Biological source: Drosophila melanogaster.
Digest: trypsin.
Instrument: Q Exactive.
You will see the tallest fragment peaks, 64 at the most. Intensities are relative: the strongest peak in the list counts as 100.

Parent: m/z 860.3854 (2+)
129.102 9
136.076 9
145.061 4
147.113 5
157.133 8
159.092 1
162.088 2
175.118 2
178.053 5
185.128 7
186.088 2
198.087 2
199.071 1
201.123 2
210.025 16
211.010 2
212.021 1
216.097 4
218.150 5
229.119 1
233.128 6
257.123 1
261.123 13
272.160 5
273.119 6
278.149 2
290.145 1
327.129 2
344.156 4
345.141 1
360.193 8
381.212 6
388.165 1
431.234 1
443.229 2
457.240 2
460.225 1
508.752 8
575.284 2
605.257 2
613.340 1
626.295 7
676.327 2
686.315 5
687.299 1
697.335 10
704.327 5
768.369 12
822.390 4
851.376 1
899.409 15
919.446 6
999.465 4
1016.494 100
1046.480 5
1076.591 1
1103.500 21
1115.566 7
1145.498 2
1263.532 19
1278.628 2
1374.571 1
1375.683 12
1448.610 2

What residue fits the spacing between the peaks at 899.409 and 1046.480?
A residue mass of 147.068, that of phenylalanine (F), matches the observed gap of 147.071.

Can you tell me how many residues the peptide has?
16 residues in total.

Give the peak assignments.
m/z 147.113: y1 +K
m/z 218.150: y2 +A
m/z 381.212: y3 +Y
m/z 626.295: y5 +NM
m/z 697.335: y6 +A
m/z 768.369: y7 +A
m/z 899.409: y8 +M
m/z 1046.480: y9 +F
m/z 1103.500: y10 +G
m/z 1263.532: y11 +C[Carbamidomethyl]
m/z 1448.610: y13 +GQ
m/z 185.128: b2 +AL
m/z 272.160: b3 +S
m/z 457.240: b5 +GQ
m/z 129.102: y1-H2O
m/z 201.123: y2-NH3
m/z 1374.571: y12-NH3
m/z 157.133: a2
m/z 851.376: precursor-H2O++
m/z 257.123: int. AAN
m/z 273.119: int. SGQ
m/z 388.165: int. MAAN
m/z 136.076: Imm-Y

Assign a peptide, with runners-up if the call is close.
ALSGQC[Carbamidomethyl]GFMAANMYAK
Certainty: confident, 99%
Probably co-isolated: AGSEPYVPPPSYWNR/2 at m/z 860.41, with y1 175.118, b3 216.097, b4 345.141, b6 605.257, b7 704.327, y6 822.390, y7 919.446, y8 1016.494, y9 1115.566, y10 1278.628, y11 1375.683